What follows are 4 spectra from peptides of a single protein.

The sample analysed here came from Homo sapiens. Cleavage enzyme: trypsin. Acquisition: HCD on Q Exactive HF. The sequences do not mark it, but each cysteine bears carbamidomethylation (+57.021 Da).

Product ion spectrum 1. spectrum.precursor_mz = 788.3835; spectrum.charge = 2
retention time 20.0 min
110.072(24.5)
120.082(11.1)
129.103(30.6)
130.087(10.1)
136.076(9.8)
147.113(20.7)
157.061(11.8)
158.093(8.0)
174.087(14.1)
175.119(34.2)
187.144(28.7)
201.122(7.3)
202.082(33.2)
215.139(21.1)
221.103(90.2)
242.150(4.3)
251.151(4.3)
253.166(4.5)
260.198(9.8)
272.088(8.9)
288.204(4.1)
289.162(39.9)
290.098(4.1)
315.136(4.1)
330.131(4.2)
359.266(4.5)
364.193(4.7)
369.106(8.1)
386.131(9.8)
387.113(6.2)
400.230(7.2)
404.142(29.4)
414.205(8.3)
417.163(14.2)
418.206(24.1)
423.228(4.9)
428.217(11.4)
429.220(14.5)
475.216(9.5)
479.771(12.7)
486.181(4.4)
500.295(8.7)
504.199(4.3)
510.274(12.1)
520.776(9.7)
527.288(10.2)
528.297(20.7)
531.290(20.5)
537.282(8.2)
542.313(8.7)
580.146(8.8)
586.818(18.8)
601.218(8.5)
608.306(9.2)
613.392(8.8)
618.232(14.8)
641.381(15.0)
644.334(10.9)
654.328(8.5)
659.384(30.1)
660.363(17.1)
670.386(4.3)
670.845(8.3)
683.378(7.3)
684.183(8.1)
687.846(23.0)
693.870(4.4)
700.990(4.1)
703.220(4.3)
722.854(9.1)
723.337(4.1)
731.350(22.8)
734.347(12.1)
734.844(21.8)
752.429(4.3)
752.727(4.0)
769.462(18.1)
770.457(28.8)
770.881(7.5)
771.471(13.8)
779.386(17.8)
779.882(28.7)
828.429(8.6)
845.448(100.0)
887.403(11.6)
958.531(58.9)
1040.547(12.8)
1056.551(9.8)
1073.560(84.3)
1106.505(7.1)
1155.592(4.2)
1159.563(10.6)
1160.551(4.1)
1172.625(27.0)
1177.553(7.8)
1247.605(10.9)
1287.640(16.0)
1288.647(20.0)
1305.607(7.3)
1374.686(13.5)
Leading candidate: NSSDVDIGEKIENR 99%
Assigned peaks: 158.093 y1-NH3, 174.087 a2, 175.119 y1, 202.082 b2, 272.088 b3-NH3, 289.162 y2, 290.098 int(SSD), 330.131 int(DVD), 386.131 b4-H2O, 387.113 b4-NH3, 404.142 b4, 417.163 int(SDVD), 418.206 y3, 423.228 y7(2+), 479.771 y8(2+), 486.181 b5-NH3, 531.290 y4, 537.282 y9(2+), 586.818 y10(2+), 618.232 b6, 644.334 y11(2+), 659.384 y5, 687.846 y12(2+), 722.854 y13-NH3(2+), 779.386 precursor-H2O(2+), 779.882 precursor-H2O(2+) iso1, 828.429 y7-NH3, 845.448 y7, 958.531 y8, 1073.560 y9, 1155.592 y10-NH3, 1172.625 y10, 1374.686 y12

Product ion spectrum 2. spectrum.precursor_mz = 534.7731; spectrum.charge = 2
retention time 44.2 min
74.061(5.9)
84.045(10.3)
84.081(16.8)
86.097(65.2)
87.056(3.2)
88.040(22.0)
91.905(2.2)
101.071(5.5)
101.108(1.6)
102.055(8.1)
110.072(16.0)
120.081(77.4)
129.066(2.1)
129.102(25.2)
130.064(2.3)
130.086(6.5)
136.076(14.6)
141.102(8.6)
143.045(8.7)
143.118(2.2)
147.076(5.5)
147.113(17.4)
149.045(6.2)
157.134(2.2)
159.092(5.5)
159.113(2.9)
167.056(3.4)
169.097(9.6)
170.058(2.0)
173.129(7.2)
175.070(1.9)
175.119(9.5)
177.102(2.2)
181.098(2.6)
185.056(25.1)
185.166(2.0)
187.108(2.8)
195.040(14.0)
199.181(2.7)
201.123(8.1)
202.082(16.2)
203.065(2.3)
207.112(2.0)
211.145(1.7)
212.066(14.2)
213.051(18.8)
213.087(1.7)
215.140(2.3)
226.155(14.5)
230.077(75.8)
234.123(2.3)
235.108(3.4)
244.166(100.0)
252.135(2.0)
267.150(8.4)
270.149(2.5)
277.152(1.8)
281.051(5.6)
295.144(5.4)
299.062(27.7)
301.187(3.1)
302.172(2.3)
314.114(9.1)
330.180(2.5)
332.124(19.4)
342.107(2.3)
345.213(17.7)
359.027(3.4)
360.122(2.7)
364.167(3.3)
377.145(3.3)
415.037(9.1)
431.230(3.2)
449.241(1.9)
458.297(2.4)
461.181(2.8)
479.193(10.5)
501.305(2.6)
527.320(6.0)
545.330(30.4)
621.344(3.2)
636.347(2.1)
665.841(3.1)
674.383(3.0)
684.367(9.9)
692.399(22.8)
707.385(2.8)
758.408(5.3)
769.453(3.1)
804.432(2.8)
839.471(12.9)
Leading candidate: DNFFSLTPK 99%
Assigned peaks: 74.061 imm. T, 84.081 imm. K-NH3, 86.097 imm. L/I, 87.056 imm. N, 88.040 a1, 101.108 imm. K, 120.081 imm. F, 129.102 y1-H2O, 130.086 y1-NH3, 147.113 y1, 173.129 int(SL-CO), 201.123 int(SL), 202.082 a2, 207.112 int(FS-CO), 212.066 b2-H2O, 213.051 b2-NH3, 215.140 int(LT), 226.155 y2-H2O, 230.077 b2, 235.108 int(FS), 244.166 y2, 267.150 int(FF-CO), 295.144 int(FF), 302.172 int(SLT), 345.213 y3, 360.122 b3-NH3, 377.145 b3, 449.241 int(FSLT), 458.297 y4, 527.320 y5-H2O, 545.330 y5, 674.383 y6-H2O, 692.399 y6, 839.471 y7

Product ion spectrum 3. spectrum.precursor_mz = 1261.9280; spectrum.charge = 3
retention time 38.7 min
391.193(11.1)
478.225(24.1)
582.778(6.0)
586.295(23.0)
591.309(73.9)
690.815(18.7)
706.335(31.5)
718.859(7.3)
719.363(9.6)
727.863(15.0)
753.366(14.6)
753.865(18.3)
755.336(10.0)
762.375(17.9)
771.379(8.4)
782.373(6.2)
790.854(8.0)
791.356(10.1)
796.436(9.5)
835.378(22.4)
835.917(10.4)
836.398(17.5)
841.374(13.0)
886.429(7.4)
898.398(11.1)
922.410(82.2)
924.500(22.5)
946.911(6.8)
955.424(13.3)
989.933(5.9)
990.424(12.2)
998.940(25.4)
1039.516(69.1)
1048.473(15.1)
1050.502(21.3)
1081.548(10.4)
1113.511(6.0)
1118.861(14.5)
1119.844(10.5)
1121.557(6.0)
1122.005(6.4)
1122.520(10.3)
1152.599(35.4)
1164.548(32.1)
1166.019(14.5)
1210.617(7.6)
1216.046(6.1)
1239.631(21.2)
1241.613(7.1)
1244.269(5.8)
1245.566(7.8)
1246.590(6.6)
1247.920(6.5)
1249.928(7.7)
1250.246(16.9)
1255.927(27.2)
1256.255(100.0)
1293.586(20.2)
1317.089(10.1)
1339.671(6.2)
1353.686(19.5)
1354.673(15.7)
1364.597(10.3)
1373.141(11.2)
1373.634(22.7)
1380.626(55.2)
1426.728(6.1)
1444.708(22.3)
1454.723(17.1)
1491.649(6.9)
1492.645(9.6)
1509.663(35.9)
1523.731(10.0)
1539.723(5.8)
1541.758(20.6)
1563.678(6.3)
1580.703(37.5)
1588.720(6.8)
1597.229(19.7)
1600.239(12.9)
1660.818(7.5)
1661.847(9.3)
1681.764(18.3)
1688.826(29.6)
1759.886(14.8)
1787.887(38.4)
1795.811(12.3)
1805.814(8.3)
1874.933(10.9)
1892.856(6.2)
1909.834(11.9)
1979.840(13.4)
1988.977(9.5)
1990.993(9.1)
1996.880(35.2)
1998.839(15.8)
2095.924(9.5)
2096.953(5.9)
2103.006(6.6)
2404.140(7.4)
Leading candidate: SGIGDRPLQDLSNTSFVSNNTAESENKSEDLSSER 99%
Assigned peaks: 391.193 y3, 478.225 y4, 582.778 y10(2+), 586.295 b6, 591.309 y5, 690.815 y12(2+), 706.335 y6, 718.859 b14-H2O(2+), 719.363 b14-H2O(2+) iso1, 727.863 b14(2+), 755.336 y13(2+), 762.375 b15-H2O(2+), 771.379 b15(2+), 790.854 y14(2+), 791.356 y14(2+) iso1, 796.436 b8, 835.378 y7, 835.917 b16-H2O(2+), 836.398 b16-NH3(2+), 841.374 y15(2+), 898.398 y16(2+), 922.410 y8, 924.500 b9, 946.911 y17-NH3(2+), 955.424 y17(2+), 989.933 y18-H2O(2+), 990.424 y18-NH3(2+), 998.940 y18(2+), 1039.516 b10, 1048.473 y19(2+), 1050.502 y9, 1122.005 y20(2+), 1152.599 b11, 1164.548 y10, 1216.046 y22(2+), 1239.631 b12, 1255.927 precursor-H2O(3+), 1256.255 precursor-NH3(3+), 1293.586 y11, 1353.686 b13, 1380.626 y12, 1426.728 a14, 1454.723 b14, 1491.649 y13-H2O, 1492.645 y13-NH3, 1509.663 y13, 1523.731 b15-H2O, 1539.723 b29(2+), 1541.758 b15, 1563.678 y14-NH3, 1580.703 y14, 1588.720 b30-NH3(2+), 1597.229 b30(2+), 1660.818 a16, 1681.764 y15, 1688.826 b16, 1759.886 a17, 1787.887 b17, 1795.811 y16, 1874.933 b18, 1909.834 y17, 1979.840 y18-NH3, 1988.977 b19, 1996.880 y18, 2095.924 y19, 2103.006 b20, 2404.140 b23

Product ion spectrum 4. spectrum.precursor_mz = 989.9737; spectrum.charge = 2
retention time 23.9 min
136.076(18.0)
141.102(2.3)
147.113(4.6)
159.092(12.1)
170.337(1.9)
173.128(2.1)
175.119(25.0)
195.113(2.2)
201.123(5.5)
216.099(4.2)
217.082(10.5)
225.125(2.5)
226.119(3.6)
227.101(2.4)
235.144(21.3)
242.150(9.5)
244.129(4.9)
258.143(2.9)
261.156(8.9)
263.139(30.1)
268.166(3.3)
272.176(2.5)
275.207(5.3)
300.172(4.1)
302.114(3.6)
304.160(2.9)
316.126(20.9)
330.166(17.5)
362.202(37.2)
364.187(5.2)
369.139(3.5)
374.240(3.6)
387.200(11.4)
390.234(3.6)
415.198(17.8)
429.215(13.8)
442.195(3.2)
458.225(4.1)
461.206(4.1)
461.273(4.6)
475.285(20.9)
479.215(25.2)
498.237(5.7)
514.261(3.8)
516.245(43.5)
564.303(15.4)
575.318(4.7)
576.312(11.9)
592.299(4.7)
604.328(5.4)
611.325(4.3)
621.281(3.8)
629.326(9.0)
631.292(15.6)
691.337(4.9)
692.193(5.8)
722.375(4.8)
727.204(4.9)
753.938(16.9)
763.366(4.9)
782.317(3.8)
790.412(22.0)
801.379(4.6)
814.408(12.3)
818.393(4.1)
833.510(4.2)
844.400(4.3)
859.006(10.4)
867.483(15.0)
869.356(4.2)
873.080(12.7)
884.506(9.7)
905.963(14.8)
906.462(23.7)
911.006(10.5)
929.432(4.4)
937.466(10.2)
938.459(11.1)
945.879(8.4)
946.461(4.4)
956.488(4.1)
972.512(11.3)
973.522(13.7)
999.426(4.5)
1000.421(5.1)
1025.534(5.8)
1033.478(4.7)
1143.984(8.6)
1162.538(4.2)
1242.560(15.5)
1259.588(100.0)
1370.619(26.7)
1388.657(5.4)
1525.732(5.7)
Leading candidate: YVTDIQPSEQNESNINK 98%
Assigned peaks: 136.076 imm. Y, 147.113 y1, 235.144 a2, 244.129 y2-NH3, 261.156 y2, 263.139 b2, 330.166 int(TDI), 364.187 b3, 374.240 y3, 442.195 int(QPSE), 458.225 int(TDIQ), 461.206 b4-H2O, 479.215 b4, 564.303 a5, 575.318 y5, 592.299 b5, 801.379 y7-NH3, 818.393 y7, 929.432 y8-NH3, 946.461 y8, 1033.478 b9, 1162.538 y10, 1242.560 y11-NH3, 1259.588 y11, 1370.619 y12-NH3

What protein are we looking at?
Shugoshin 2 (SGO2, Q562F6).

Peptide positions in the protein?
NSSDVDIGEKIENR (419-432), YVTDIQPSEQNESNINK (595-611), DNFFSLTPK (839-847), SGIGDRPLQDLSNTSFVSNNTAESENKSEDLSSER (1208-1242).

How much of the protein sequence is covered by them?
The coverage comes to 75 of 1265 residues, or 6%.